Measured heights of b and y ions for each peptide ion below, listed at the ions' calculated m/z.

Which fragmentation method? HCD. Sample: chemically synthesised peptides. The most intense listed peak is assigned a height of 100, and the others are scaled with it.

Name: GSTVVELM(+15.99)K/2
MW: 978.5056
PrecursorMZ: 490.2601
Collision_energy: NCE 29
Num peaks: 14
145.061 6 b2
147.113 10 y1
246.108 7 b3
294.148 13 y2
318.175 2 y5++
345.177 6 b4
367.709 5 y6++
407.232 16 y3
418.233 6 y7++
444.245 2 b5
536.275 27 y4
635.343 100 y5
734.412 31 y6
835.459 8 y7

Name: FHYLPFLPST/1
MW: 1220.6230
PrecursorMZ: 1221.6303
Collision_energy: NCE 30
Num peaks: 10
285.135 49 b2
304.150 31 y3
417.234 7 y4
448.198 100 b3
561.282 49 b4
658.335 7 b5
661.356 17 y6
774.440 8 y7
805.403 25 b6
918.487 29 b7

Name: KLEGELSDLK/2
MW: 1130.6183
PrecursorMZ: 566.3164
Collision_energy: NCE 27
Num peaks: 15
147.113 22 y1
242.186 19 b2
260.197 100 y2
371.229 10 b3
375.224 4 y3
462.256 6 y4
575.340 9 y5
670.377 5 b6
704.383 3 y6
757.409 2 b7
761.404 25 y7
872.436 98 b8
890.447 61 y8
985.520 16 b9
1003.531 49 y9

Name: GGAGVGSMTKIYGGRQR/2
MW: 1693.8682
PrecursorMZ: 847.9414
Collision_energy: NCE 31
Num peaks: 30
175.119 100 y1
186.087 7 b3
243.109 76 b4
303.178 44 y2
342.177 33 b5
399.199 17 b6
489.286 20 y8++
516.300 17 y4
539.809 32 y9++
573.322 37 y5
605.330 26 y10++
617.271 9 b8
648.846 31 y11++
677.356 88 y12++
726.891 38 y13++
736.385 62 y6
755.401 59 y14++
760.886 18 b16++
790.920 37 y15++
819.431 20 y16++
849.469 48 y7
959.498 53 b11
977.564 27 y8
1078.612 32 y9
1179.583 8 b13
1209.652 16 y10
1296.684 10 y11
1353.706 36 y12
1392.705 25 b15
1520.764 29 b16